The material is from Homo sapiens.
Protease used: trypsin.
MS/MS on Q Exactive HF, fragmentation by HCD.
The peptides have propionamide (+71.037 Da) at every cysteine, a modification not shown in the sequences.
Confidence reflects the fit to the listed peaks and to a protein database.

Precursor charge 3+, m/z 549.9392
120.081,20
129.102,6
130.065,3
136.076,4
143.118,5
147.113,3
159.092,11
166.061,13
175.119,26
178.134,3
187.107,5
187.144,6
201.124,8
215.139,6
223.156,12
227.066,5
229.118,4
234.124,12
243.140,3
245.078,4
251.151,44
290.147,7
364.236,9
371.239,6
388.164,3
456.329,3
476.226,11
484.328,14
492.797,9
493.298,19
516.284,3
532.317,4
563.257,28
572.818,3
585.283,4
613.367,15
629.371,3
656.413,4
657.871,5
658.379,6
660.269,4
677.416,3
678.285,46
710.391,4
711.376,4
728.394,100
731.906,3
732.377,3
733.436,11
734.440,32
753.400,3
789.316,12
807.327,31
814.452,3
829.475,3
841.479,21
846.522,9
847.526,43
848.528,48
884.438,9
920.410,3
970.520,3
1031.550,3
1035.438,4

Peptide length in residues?
13 residues in total.

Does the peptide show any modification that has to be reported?
No modifications to list.

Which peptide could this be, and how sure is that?
RLTLEDLEDSWDR
Confidence in the match: near certain, 99%
Not ruled out: -

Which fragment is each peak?
175.119 (y1); 290.147 (y2); 476.226 (y3); 563.257 (y4); 678.285 (y5); 807.327 (y6); 920.410 (y7); 1035.438 (y8); 371.239 (b3); 484.328 (b4); 613.367 (b5); 728.394 (b6); 841.479 (b7); 970.520 (b8); 660.269 (y5-H2O); 789.316 (y6-H2O); 456.329 (a4); 187.144 (internal LT-CO); 201.124 (internal DL-CO); 215.139 (internal LT); 227.066 (internal ED-H2O); 229.118 (internal DL); 245.078 (internal ED); 159.092 (immonium W)

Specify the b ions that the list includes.
b3, b4, b5, b6, b7 and b8.

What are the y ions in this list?
y1, y2, y3, y4, y5, y6, y7 and y8.

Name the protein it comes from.
Pre-mRNA-processing-splicing factor 8 (PRPF8, Q6P2Q9), residues 1402 to 1414.

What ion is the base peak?
The ion at m/z 728.394 is b6, corresponding to the first 6 residues (RLTLED), charge 1+.